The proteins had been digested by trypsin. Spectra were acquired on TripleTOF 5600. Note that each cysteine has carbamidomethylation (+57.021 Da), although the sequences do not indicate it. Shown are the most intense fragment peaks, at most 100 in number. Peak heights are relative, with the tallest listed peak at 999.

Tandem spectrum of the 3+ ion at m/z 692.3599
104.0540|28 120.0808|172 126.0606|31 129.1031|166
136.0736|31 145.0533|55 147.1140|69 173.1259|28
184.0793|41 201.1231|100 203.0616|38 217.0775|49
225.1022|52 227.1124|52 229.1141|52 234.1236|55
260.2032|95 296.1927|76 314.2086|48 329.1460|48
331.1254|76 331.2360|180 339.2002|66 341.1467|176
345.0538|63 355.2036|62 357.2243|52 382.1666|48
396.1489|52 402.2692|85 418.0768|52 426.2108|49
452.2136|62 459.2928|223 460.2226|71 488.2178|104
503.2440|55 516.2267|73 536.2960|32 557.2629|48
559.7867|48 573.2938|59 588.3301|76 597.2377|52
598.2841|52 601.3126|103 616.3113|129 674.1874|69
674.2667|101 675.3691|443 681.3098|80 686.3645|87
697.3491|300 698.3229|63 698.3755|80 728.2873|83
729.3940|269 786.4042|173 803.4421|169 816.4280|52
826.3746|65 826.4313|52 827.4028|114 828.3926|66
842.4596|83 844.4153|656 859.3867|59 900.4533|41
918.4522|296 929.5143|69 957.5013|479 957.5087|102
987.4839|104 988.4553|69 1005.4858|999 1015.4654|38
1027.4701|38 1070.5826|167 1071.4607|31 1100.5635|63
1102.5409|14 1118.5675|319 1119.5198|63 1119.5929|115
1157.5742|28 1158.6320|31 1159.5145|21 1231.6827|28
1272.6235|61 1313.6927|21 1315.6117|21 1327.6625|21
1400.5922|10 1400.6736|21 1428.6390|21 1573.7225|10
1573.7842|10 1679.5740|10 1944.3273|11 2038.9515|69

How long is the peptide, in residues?
Residues: 19.

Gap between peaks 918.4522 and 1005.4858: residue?
Between the peaks lies a gap of 87.0336, matching serine (S), for which the residue mass is 87.0320.

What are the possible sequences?
DLKPENFLLSDQSEGAALK
Confidence: 99%
Alternatives: none

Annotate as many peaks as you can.
120.0808 is imm F, 129.1031 is y1-H2O, 147.1140 is y1, 201.1231 is a2, 229.1141 is b2, 314.2086 is y3-NH3, 329.1460 is internal-EGAA, 331.1254 is internal-SDQ, 331.2360 is y3, 339.2002 is b3-H2O, 341.1467 is internal-PEN, 402.2692 is y4, 459.2928 is y5, 503.2440 is y10++, 559.7867 is y11++, 588.3301 is y6, 675.3691 is y7, 686.3645 is precursor-H2O+++, 697.3491 is b6, 786.4042 is y8-NH3, 816.4280 is a7, 827.4028 is b7-NH3, 828.3926 is b15-H2O++, 844.4153 is b7, 900.4533 is y9-H2O, 918.4522 is y9, 957.5013 is b8, 987.4839 is y10-H2O, 988.4553 is y10-NH3, 1005.4858 is y10, 1070.5826 is b9, 1100.5635 is y11-H2O, 1118.5675 is y11, 1272.6235 is b11

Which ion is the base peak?
Peak m/z 1005.4858 -> y10: the last 10 residues (SDQSEGAALK), charge 1+.

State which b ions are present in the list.
b2, b6, b7, b8, b9 and b11.

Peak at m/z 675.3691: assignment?
Ion: y7. m/z: 675.3691. Corresponds to the last 7 residues (SEGAALK), charge 1+.

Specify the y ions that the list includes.
y1, y3, y4, y5, y6, y7, y9, y10 and y11.